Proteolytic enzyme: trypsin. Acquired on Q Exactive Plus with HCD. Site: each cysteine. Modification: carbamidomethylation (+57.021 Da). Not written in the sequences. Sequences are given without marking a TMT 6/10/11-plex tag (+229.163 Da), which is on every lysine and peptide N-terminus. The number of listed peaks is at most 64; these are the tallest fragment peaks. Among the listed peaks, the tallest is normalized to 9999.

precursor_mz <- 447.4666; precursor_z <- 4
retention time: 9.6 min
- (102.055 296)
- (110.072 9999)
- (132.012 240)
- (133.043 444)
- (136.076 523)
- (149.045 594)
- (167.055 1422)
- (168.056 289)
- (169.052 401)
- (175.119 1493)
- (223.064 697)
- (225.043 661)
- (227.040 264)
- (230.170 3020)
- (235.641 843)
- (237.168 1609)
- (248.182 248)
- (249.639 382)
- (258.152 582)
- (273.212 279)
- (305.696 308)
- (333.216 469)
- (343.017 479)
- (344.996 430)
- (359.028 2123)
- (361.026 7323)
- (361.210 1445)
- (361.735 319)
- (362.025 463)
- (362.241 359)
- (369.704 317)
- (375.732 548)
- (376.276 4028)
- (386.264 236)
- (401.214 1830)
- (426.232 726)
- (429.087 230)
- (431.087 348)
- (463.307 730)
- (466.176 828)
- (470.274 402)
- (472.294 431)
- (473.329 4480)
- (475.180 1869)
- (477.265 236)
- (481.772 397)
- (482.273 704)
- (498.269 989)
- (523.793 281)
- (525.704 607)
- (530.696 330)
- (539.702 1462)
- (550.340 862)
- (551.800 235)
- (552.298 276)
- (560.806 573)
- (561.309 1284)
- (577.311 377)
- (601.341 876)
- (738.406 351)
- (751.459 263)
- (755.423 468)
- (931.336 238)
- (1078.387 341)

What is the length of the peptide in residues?
Residues: 10.

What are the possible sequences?
M(ox)HCCDEVHPK
Certainty: 0.95

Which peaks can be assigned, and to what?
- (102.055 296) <imm E>
- (110.072 9999) <imm H>
- (132.012 240) <?>
- (133.043 444) <imm C(cam)>
- (136.076 523) <?>
- (149.045 594) <?>
- (167.055 1422) <?>
- (168.056 289) <?>
- (169.052 401) <?>
- (175.119 1493) <?>
- (223.064 697) <?>
- (225.043 661) <?>
- (227.040 264) <?>
- (230.170 3020) <intact tag>
- (235.641 843) <?>
- (237.168 1609) <y2++>
- (248.182 248) <?>
- (249.639 382) <?>
- (258.152 582) <?>
- (273.212 279) <?>
- (305.696 308) <y3++>
- (333.216 469) <?>
- (343.017 479) <?>
- (344.996 430) <?>
- (359.028 2123) <?>
- (361.026 7323) <?>
- (361.210 1445) <?>
- (361.735 319) <?>
- (362.025 463) <?>
- (362.241 359) <?>
- (369.704 317) <?>
- (375.732 548) <?>
- (376.276 4028) <y1>
- (386.264 236) <?>
- (401.214 1830) <?>
- (426.232 726) <?>
- (429.087 230) <?>
- (431.087 348) <?>
- (463.307 730) <?>
- (466.176 828) <b5-H2O++>
- (470.274 402) <?>
- (472.294 431) <?>
- (473.329 4480) <y2>
- (475.180 1869) <b5++>
- (477.265 236) <y6++>
- (481.772 397) <?>
- (482.273 704) <?>
- (498.269 989) <?>
- (523.793 281) <?>
- (525.704 607) <?>
- (530.696 330) <b6-H2O++>
- (539.702 1462) <b6++>
- (550.340 862) <?>
- (551.800 235) <?>
- (552.298 276) <?>
- (560.806 573) <?>
- (561.309 1284) <?>
- (577.311 377) <?>
- (601.341 876) <?>
- (738.406 351) <?>
- (751.459 263) <?>
- (755.423 468) <?>
- (931.336 238) <b5-H2O>
- (1078.387 341) <b6>

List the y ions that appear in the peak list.
y1, y2, y3 and y6.